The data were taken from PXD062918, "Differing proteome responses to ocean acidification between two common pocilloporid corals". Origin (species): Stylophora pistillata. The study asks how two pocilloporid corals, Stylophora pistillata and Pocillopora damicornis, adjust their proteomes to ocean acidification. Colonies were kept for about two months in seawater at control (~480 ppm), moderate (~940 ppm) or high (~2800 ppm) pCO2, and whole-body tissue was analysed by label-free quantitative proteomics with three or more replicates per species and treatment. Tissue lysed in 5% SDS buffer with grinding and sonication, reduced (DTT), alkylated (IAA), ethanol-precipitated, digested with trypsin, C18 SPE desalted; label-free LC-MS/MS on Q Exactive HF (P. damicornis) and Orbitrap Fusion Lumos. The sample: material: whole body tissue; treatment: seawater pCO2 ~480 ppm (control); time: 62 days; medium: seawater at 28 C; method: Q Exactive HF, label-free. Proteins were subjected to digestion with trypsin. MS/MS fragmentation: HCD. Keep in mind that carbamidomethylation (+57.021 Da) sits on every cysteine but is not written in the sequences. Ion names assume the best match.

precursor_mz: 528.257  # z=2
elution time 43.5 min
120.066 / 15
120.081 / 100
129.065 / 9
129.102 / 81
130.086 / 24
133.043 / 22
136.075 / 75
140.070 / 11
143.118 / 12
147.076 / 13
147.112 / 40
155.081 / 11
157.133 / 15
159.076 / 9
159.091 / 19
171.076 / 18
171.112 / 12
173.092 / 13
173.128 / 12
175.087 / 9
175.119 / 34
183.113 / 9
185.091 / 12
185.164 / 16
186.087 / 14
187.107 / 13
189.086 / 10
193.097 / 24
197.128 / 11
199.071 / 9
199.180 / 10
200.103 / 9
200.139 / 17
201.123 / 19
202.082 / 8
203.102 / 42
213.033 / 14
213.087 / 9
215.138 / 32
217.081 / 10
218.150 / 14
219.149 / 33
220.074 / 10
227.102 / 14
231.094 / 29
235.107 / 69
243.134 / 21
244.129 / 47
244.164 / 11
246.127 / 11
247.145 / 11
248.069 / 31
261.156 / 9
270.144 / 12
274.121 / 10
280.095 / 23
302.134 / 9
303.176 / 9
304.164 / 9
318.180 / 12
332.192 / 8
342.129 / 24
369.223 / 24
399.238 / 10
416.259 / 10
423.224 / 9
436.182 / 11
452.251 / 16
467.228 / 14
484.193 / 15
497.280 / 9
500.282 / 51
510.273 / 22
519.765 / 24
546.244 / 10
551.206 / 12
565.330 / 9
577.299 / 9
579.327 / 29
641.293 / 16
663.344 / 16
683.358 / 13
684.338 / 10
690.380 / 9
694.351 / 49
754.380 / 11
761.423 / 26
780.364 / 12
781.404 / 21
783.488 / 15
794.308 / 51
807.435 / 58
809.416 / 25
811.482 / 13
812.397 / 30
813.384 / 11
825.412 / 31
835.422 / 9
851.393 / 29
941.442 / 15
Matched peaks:
mz,ion
147.112,y1 +K
423.224,y3 +FE
641.293,y5 +AM(ox)
754.380,y6 +L
825.412,y7 +A
231.094,b2 +TE
302.134,b3 +A
780.364,b7
129.102,y1-H2O
130.086,y1-NH3
577.299,y5-CH4SO
690.380,y6-CH4SO
761.423,y7-CH4SO
213.087,b2-H2O
203.102,a2
120.081,Imm-F
Top candidate: TEALAM(ox)FEK (very high)
PTMs: oxidation on M6
Formula: C46H74N10O16S
Explained intensity: 23%
Backbone bonds with an ion: 6 of 8
Organism: Stylophora pistillata
Neutral mass: 1054.499 Da
Residues the ladder does not order: T1-E2, A5-M6